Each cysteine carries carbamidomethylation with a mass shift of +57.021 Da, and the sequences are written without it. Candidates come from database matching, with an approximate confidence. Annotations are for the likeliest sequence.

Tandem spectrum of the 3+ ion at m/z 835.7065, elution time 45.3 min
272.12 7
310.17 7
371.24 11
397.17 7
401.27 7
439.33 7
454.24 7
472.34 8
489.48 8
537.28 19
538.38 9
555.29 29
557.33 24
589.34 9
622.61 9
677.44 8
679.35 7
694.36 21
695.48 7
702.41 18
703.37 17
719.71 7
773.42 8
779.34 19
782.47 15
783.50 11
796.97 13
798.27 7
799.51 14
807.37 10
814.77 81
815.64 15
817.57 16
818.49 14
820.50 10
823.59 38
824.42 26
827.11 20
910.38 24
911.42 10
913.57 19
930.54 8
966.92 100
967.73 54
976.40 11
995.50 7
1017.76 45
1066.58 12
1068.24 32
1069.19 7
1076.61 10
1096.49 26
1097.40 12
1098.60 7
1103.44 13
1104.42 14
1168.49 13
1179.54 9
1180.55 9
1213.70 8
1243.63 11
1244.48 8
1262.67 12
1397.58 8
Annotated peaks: 310.17 y2 +YK, 397.17 y3 +S, 557.33 y4 +C, 694.36 y5 +H, 823.59 y6 +E, 910.38 y7 +S, 1096.49 y8 +W, 1243.63 y9 +M[Oxidation], 796.97 y12(2+) +YSV, 782.47 b8, 913.57 b9 +M, 1076.61 b10 +Y, 1262.67 b12 +SV, 798.27 b14(2+) +M[Oxidation]W, 695.48 y5 13C, 824.42 y6 13C, 911.42 y7 13C, 1097.40 y8 13C, 1244.48 y9 13C
What it could be:
1. RPTGGELAMYSVM[Oxidation]WSEHCSYK (confidence 99%)
PTMs: oxidation on M13
Formula: C108H161N29O34S3
Monoisotopic mass: 2504.0923 Da
Share of listed intensity explained: 28%
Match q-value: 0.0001
Protein: Phosphoribosylformylglycinamidine synthase subunit PurL (purL, A0A9X5R4J5)
Residues: 38-58
Precursor neutral mass: 2504.098 Da
Order not shown by the fragments: R1-A8, S11-V12, Y20-K21

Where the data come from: Sample organism: Cutibacterium granulosum DSM 20700. Proteolysis: trypsin. Run on Orbitrap Fusion Lumos, fragmented with CID. Fragment tolerance: 0.5 m/z.